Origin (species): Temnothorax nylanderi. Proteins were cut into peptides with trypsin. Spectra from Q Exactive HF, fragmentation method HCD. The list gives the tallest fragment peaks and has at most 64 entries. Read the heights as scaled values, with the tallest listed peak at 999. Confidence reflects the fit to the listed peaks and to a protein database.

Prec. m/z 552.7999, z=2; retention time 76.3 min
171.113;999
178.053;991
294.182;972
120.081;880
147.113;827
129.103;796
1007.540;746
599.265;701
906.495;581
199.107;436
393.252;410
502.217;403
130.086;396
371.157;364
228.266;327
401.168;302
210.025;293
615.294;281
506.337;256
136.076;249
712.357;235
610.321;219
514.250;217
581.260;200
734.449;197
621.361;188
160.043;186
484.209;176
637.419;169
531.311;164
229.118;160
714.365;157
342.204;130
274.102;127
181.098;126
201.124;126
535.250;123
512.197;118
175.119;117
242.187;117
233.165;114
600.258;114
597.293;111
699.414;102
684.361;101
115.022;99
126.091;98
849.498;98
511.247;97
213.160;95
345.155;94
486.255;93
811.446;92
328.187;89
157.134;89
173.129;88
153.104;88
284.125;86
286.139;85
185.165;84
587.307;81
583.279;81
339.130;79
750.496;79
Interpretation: PTGDLDIVFK, 0.99
Modifications: none
Calculated monoisotopic mass: 1103.5863 Da
Cleavages seen: 8 of 9
Measured neutral mass: 1103.585 Da
Order taken from the database: G3-D4
Ions assigned:
171.113;999 a2
178.053;991 ?
294.182;972 y2
120.081;880 imm F
147.113;827 y1
129.103;796 y1-H2O
1007.540;746 y9
599.265;701 b6
906.495;581 y8
199.107;436 b2
393.252;410 y3
502.217;403 ?
130.086;396 y1-NH3
371.157;364 b4
228.266;327 ?
401.168;302 int GDLD
210.025;293 ?
615.294;281 ?
506.337;256 y4
136.076;249 ?
712.357;235 b7
610.321;219 ?
514.250;217 ?
581.260;200 b6-H2O
734.449;197 y6
621.361;188 y5
160.043;186 ?
484.209;176 ?
637.419;169 ?
531.311;164 ?
229.118;160 int DL
714.365;157 ?
342.204;130 int LDI
274.102;127 int TGD
181.098;126 b2-H2O
201.124;126 int DL-CO
535.250;123 ?
512.197;118 ?
175.119;117 ?
242.187;117 ?
233.165;114 ?
600.258;114 ?
597.293;111 ?
699.414;102 ?
684.361;101 a7
115.022;99 ?
126.091;98 ?
849.498;98 ?
511.247;97 ?
213.160;95 int IV
345.155;94 ?
486.255;93 ?
811.446;92 ?
328.187;89 int DIV
157.134;89 ?
173.129;88 ?
153.104;88 ?
284.125;86 ?
286.139;85 int GDL
185.165;84 int IV-CO
587.307;81 ?
583.279;81 ?
339.130;79 ?
750.496;79 ?